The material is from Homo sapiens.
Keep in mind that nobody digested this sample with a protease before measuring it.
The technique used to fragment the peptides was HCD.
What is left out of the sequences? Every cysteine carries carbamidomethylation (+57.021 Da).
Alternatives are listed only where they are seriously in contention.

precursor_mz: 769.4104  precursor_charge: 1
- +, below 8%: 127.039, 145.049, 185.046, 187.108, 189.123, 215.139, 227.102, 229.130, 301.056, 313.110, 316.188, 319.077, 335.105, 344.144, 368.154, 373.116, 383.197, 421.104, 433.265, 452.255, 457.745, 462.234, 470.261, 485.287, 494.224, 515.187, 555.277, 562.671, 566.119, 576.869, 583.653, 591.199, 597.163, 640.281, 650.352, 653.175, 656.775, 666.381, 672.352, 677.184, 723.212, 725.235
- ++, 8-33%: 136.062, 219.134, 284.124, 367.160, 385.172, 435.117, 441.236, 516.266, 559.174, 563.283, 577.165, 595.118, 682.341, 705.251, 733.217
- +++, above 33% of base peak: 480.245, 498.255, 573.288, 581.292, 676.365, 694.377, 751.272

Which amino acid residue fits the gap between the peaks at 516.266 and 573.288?
The difference is 57.022, which corresponds to glycine (G), residue mass 57.021.

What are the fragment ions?
189.123	y2+
215.139	TL internal
227.102	PE internal
284.124	GPE internal
385.172	GPET internal
441.236	PETL internal
462.234	b5-H2O+
480.245	b5+
498.255	y5-H2O+
516.266	y5+
555.277	y6-H2O+
563.283	b6-H2O+
573.288	y6+
581.292	b6+
666.381	a7+
672.352	y7+
676.365	b7-H2O+
694.377	b7+

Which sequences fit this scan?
{"PVGPETLG": "very strong, 99%"}